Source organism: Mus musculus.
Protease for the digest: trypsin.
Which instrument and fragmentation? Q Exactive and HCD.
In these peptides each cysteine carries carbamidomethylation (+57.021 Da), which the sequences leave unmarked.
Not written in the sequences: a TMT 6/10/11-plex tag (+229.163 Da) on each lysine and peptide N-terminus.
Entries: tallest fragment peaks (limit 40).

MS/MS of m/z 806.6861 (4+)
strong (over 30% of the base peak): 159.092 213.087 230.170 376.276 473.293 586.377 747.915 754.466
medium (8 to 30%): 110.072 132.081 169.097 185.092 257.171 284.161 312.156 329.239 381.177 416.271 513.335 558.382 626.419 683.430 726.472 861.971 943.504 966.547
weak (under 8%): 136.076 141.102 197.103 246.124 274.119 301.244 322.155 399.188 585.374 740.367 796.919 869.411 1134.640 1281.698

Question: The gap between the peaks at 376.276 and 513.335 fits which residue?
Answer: The gap comes to 137.059. The residue that fits is histidine (H), residue mass 137.059.

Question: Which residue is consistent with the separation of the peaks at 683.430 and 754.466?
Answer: The gap comes to 71.036. The residue that fits is alanine (A), residue mass 71.037.

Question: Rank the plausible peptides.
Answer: VSGLPAPDVSWYLN[Deamidated]GRPVQSDELHK
Match confidence: 98%
Other possibilities: n/a

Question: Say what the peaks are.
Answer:
m/z 376.28: y1
m/z 513.34: y2
m/z 257.17: y2^2
m/z 626.42: y3
m/z 1281.70: y9
m/z 747.92: y11^2
m/z 861.97: y13^2
m/z 943.50: y14^2
m/z 329.24: b1
m/z 416.27: b2
m/z 473.29: b3
m/z 586.38: b4
m/z 683.43: b5
m/z 754.47: b6
m/z 966.55: b8
m/z 796.92: y12-17^2
m/z 1134.64: b10-18
m/z 301.24: a1
m/z 558.38: a4
m/z 726.47: a6
m/z 141.10: int. PA-28
m/z 169.10: int. PA
m/z 185.09: int. PD-28
m/z 213.09: int. PD
m/z 246.12: int. SW-28
m/z 274.12: int. SW
m/z 312.16: int. PDV
m/z 381.18: int. PAPD
m/z 399.19: int. PDVS
m/z 110.07: imm(H)
m/z 136.08: imm(Y)
m/z 159.09: imm(W)
m/z 230.17: tag ion

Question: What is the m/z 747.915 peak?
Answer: The peak at m/z 747.915 is y11^2: the last 11 residues (GRPVQSDELHK), charge 2+.

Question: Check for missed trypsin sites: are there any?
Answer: No missed sites.

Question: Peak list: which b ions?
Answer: b1, b2, b3, b4, b5, b6 and b8.